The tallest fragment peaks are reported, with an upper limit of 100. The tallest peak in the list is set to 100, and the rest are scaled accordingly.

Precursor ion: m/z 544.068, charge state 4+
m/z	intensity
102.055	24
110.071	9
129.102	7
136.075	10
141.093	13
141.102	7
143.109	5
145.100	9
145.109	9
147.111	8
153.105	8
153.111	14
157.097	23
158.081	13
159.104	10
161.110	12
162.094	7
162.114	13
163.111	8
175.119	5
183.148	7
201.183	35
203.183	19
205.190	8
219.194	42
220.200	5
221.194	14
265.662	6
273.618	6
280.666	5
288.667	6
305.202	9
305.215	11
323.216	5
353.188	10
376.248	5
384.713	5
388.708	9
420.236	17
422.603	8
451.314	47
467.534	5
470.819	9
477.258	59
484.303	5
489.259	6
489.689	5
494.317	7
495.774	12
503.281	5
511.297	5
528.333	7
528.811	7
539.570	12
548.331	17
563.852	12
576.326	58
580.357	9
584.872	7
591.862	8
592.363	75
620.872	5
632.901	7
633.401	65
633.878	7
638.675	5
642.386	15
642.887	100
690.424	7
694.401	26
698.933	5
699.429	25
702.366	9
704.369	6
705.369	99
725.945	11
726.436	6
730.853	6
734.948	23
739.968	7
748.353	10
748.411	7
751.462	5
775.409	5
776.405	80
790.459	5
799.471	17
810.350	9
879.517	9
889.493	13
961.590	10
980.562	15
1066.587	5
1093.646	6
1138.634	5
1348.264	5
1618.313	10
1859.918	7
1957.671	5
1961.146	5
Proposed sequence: (+304.21)-DGVEALTGK(+304.21)NEK(+304.21)
Reliability: 99%
Matched intensity: 53% | Bond coverage: 11 of 11 | Precursor neutral mass: 2172.243 Da | Order taken from the database: none
Peak assignments: 451.314 y1 | 580.357 y2 | 694.401 y3 | 563.852 y4^2 | 592.363 y5^2 | 642.887 y6^2 | 699.429 y7^2 | 734.948 y8^2 | 799.471 y9^2 | 420.236 b1 | 477.258 b2 | 576.326 b3 | 705.369 b4 | 776.405 b5 | 889.493 b6 | 633.878 y6-H2O^2 | 690.424 y7-H2O^2 | 725.945 y8-H2O^2 | 726.436 y8-NH3^2 | 790.459 y9-H2O^2 | 548.331 a3 | 748.411 a5 | 539.570 precursor-H2O^4 | 129.102 int. GV-CO | 157.097 int. GV | 102.055 immonium E | 305.215 cleaved tag

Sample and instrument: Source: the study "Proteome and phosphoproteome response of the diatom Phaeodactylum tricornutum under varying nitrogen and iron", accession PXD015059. The sample derives from Phaeodactylum tricornutum. Sample details: material: cells; fraction: fraction 1. For these measurements the instrument was LTQ Orbitrap Velos.